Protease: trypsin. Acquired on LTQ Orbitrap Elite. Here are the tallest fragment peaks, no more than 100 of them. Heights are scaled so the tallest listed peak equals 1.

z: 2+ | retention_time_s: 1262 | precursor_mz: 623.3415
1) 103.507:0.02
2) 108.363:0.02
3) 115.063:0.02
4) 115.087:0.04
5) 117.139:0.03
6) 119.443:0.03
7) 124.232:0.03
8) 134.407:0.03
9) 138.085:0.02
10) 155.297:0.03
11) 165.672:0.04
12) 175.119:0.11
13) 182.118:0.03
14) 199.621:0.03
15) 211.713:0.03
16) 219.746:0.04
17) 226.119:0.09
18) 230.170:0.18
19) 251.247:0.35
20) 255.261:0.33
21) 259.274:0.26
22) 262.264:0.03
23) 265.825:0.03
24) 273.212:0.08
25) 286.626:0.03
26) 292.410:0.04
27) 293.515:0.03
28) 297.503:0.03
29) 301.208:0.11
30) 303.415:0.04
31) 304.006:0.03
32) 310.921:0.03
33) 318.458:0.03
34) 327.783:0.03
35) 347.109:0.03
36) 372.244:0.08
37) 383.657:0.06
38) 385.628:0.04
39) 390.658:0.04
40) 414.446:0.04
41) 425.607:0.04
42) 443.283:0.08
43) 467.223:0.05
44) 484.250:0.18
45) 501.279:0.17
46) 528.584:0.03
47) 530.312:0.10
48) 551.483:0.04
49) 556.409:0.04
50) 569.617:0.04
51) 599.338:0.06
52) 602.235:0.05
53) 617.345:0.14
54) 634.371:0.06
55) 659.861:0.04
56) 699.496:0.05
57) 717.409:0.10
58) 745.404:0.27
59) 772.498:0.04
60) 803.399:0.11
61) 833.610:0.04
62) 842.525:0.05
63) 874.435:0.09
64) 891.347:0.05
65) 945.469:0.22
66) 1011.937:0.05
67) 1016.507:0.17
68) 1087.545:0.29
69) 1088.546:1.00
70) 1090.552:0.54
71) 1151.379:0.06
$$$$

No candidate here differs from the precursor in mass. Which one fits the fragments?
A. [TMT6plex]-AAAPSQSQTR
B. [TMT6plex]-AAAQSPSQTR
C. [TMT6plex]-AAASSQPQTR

C fits best. How many b and y ions does each candidate match? 7 for A, 7 for B and 11 for C.

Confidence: 99%
Annotated peaks: y1 = 175.119; y4 = 501.279; y7 = 803.399; y8 = 874.435; y9 = 945.469; b1 = 301.208; b2 = 372.244; b3 = 443.283; b4 = 530.312; b5 = 617.345; b6 = 745.404; y4-NH3 = 484.250; b5-H2O = 599.338; a1 = 273.212; a6 = 717.409; tag ion = 230.170